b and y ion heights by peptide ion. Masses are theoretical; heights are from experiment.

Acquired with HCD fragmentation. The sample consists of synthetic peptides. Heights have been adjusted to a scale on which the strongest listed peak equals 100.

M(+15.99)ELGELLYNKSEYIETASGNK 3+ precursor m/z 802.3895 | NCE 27
147.113 1 y1
261.156 12 y2
277.085 39 b2
318.177 10 y3
390.169 34 b3
405.209 10 y4
447.191 2 b4
476.246 8 y5
576.233 5 b5
577.294 16 y6
663.830 6 y12^2
689.317 9 b6
706.337 25 y7
712.342 4 b12^2
720.852 9 y13^2
793.874 10 b13^2
802.401 100 b7
819.421 18 y8
850.416 3 b14^2
858.926 17 y15^2
915.468 20 y16^2
965.461 4 b16^2
965.465 4 b8
979.989 9 y17^2
982.484 15 y9
1008.500 65 y18^2
1065.042 49 y19^2
1111.527 8 y10
1129.563 7 y20^2
1198.559 21 y11
1326.654 2 y12
1423.677 2 b12
1440.697 6 y13
1603.760 2 y14

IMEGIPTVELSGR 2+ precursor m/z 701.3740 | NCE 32
175.119 7 y1
232.140 2 y2
245.132 22 b2
319.172 5 y3
374.174 5 b3
429.738 6 y8^2
431.196 24 b4
432.257 6 y4
544.280 3 b5
561.299 4 y5
660.367 4 y6
761.415 4 y7
841.449 7 b8
858.468 100 y8
1028.573 7 y10
1157.616 8 y11

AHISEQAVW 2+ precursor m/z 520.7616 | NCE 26
205.097 80 y1
304.166 13 y2
322.187 5 b3
333.664 9 b6^2
369.182 18 b7^2
409.219 2 b4
418.717 2 b8^2
538.262 4 b5
666.321 17 b6
719.336 3 y6
737.358 89 b7
836.426 100 b8

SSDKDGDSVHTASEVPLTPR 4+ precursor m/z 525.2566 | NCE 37
175.071 5 b2
175.119 13 y1
272.172 12 y2
292.182 58 y5^2
373.219 41 y3
418.193 2 b4
486.303 46 y4
514.718 17 b10^2
533.220 9 b5
565.241 15 b11^2
583.356 100 y5
600.760 15 b12^2
644.276 16 b13^2
705.269 6 b7
708.797 17 b14^2
758.332 6 b15^2
891.369 10 b9
1028.428 6 b10

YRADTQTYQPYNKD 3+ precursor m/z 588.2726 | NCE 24
134.045 3 y1
262.140 7 y2
304.145 2 b5^2
318.653 26 y5^2
368.175 6 b6^2
376.183 9 y3
382.682 3 y6^2
418.698 16 b7^2
464.214 3 y7^2
500.230 9 b8^2
506.236 7 b4
514.738 2 y8^2
539.246 5 y4
564.259 14 b9^2
578.767 5 y9^2
607.283 5 b5
612.786 3 b10^2
636.299 100 y5
735.342 21 b6
764.357 12 y6
836.390 33 b7
927.421 9 y7
999.453 15 b8
1028.468 7 y8
1127.512 9 b9

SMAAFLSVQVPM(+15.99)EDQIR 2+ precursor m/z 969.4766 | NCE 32
175.119 12 y1
219.080 12 b2
290.117 34 b3
361.154 30 b4
416.262 16 y3
508.222 14 b5
621.307 7 b6
789.403 9 y13^2
904.419 100 y7
1003.488 29 y8
1131.546 38 y9
1230.615 16 y10
1317.647 35 y11
1430.731 12 y12

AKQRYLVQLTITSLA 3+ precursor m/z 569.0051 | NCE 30
200.139 7 b2
203.139 25 y2
494.290 14 b8^2
550.832 41 b9^2
601.356 100 b10^2
657.898 46 b11^2
708.422 20 b12^2
751.938 18 b13^2
760.446 7 b6
859.515 14 b7
987.573 10 b8
1100.657 8 b9
1201.705 7 b10

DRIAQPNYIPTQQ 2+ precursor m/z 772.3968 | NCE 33
147.076 17 y1
272.135 3 b2
275.135 24 y2
376.183 12 y3
385.219 2 b3
398.209 5 b7^2
473.235 100 y4
479.741 16 b8^2
536.283 1 b9^2
584.315 39 b5
584.809 1 b10^2
586.320 7 y5
681.368 1 b6
795.411 13 b7
958.474 40 b8
960.479 2 y8
1071.558 83 b9
1269.659 5 b11
1397.717 2 b12